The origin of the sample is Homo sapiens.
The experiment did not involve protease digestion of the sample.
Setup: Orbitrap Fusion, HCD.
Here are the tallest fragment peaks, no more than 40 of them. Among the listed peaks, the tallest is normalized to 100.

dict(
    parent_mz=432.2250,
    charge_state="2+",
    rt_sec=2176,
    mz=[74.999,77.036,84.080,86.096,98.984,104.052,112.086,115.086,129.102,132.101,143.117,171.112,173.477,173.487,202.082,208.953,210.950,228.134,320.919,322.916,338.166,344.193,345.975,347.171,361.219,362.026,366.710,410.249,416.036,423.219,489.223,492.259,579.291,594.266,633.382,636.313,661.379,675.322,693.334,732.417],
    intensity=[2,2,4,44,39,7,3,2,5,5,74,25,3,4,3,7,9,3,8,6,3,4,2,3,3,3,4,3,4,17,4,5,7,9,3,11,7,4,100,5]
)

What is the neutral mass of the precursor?
The calculation (m/z − 1.00728) × 2 returns 862.435 Da.

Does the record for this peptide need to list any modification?
The answer is no.

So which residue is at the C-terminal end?
V, valine.

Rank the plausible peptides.
GLGGSMRSV
Match probability: 99%

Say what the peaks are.
imm. L/I = 86.10, imm. M = 104.05, imm. R-NH3 = 112.09, a2 = 143.12, b2 = 171.11, int(GGS) = 202.08, b3 = 228.13, y7-H2O 2+ = 338.17, y3-NH3 = 344.19, y7 2+ = 347.17, y3 = 361.22, precursor-H2O 2+ = 423.22, y4 = 492.26, y5 = 579.29, y6 = 636.31, y7-H2O = 675.32, y7 = 693.33

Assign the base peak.
The m/z 693.334 peak is y7, meaning the last 7 residues (GGSMRSV), charge 1+.

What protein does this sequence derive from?
DDB1- and CUL4-associated factor 5 (DCAF5, Q96JK2), residues 6 to 14.